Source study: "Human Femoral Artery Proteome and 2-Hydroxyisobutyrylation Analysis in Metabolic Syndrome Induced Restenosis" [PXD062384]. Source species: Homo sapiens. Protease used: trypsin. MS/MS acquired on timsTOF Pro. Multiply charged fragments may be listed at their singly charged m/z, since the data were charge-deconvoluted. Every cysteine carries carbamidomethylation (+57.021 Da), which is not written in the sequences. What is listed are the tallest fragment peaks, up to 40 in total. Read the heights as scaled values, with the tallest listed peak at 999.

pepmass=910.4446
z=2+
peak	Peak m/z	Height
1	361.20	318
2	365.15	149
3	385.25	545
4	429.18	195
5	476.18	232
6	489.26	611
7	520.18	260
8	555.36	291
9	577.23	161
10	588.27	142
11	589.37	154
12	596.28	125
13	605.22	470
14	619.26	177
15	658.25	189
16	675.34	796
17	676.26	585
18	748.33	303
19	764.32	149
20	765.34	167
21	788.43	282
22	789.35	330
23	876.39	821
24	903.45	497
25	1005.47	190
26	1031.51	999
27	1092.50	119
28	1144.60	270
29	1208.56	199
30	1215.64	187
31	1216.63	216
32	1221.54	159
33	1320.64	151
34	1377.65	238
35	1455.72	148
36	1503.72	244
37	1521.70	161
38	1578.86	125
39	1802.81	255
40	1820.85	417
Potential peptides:
  [Delta:H(2)C(2)]-DAFCVFEQNQGLPLR | 0.35
  other | 0.65
Neutral mass: 1818.875 Da
Fragment ions: y3 (385.25), y5 (555.36), b4 (520.18), b5 (619.26)